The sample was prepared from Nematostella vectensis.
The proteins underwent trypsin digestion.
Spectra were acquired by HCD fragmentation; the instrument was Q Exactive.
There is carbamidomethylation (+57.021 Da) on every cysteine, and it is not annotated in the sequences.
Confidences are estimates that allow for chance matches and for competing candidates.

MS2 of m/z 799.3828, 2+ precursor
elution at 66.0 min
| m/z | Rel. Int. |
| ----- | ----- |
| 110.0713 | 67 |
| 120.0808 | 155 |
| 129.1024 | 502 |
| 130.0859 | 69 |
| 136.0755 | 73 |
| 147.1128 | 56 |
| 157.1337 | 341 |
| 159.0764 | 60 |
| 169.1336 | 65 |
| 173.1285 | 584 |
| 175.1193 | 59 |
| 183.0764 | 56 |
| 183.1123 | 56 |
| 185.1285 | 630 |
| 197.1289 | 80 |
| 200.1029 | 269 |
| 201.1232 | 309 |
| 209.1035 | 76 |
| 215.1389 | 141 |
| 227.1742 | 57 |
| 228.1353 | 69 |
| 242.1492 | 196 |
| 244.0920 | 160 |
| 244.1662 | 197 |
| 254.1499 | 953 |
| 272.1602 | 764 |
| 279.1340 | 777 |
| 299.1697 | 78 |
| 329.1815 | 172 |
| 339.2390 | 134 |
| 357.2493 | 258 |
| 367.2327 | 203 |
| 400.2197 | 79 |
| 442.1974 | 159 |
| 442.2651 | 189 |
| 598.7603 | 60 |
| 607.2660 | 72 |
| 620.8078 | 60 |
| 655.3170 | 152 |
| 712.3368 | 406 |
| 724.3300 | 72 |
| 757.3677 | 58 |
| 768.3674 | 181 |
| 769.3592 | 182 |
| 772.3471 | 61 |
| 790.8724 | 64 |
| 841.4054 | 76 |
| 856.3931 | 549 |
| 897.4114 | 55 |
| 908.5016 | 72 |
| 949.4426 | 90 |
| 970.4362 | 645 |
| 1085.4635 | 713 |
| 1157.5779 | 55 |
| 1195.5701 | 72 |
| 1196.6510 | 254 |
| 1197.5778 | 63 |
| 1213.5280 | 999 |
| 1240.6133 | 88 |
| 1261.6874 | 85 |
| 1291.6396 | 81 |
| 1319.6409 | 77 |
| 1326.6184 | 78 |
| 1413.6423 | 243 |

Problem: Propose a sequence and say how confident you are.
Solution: IASIQDNGSGGRYPY
Certainty: high, 99%

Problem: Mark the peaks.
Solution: y11 at 1213.5280, b3-H2O at 254.1499, y2 at 279.1340, b3 at 272.1602, y10 at 1085.4635, y9 at 970.4362, b2 at 185.1285, SI-CO internal at 173.1285, y8 at 856.3931, y6 at 712.3368, a2 at 157.1337, SI internal at 201.1232, y13 at 1413.6423, b4-H2O at 367.2327, a3 at 244.1662, IQ internal at 242.1492, SIQ internal at 329.1815, QD internal at 244.0920, y3 at 442.1974, y5 at 655.3170, a13 at 1291.6396, ASIQ internal at 400.2197, y12 at 1326.6184, b13 at 1319.6409, imm Y at 136.0755, y11^2+ at 607.2660, precursor-NH3^2+ at 790.8724, y11-NH3^2+ at 598.7603, AS internal at 159.0764, SI-H2O internal at 183.1123

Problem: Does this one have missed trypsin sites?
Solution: missed=1; after R12.

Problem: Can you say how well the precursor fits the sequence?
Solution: A theoretical m/z of 799.3839 puts the error at -1.4 ppm.